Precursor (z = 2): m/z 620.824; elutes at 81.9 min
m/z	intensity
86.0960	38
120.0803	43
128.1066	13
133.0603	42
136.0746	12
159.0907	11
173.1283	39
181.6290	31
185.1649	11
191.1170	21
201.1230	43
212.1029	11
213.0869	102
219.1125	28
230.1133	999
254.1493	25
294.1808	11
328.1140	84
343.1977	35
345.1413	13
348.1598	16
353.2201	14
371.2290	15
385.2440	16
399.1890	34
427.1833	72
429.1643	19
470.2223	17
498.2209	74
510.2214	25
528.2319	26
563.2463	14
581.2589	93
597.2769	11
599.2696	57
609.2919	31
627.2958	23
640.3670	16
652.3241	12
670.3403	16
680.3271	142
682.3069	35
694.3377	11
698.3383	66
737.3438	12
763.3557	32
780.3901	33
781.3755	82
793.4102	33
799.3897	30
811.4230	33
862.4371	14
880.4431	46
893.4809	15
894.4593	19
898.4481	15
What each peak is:
133.0603,y1
230.1133,y2
343.1977,y3
201.1230,b2
528.2319,b5
627.2958,b6
698.3383,b7
799.3897,b8
898.4481,b9
212.1029,y2-H2O
213.0869,y2-NH3
811.4230,y8-NH3
510.2214,b5-H2O
609.2919,b6-H2O
680.3271,b7-H2O
781.3755,b8-H2O
880.4431,b9-H2O
173.1283,a2
670.3403,a7
328.1140,int. PDD
371.2290,int. VATV
385.2440,int. ATVI
427.1833,int. PDDV
429.1643,int. TPDD
498.2209,int. PDDVA
599.2696,int. PDDVAT
86.0960,imm L/I
Plausible peptides:
1) VTPDDVATVIPN, 0.99
Chemical formula: C54H89N13O20 | Bonds covered: 8 of 11 | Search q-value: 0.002 | Neutral mass: 1239.633 Da | Specificity: one end was not made by the enzyme | Stretches of unproven order: V1-T2, P3-D5

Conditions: Organism(s): Arabidopsis thaliana. Recorded for this sample: genotype: DCS1 overexpression (YFP tag); treatment: immunoprecipitation bait DCS1 (YFP tag). The proteins had been digested by trypsin. For these measurements the instrument was Orbitrap Fusion and fragmentation was done by HCD.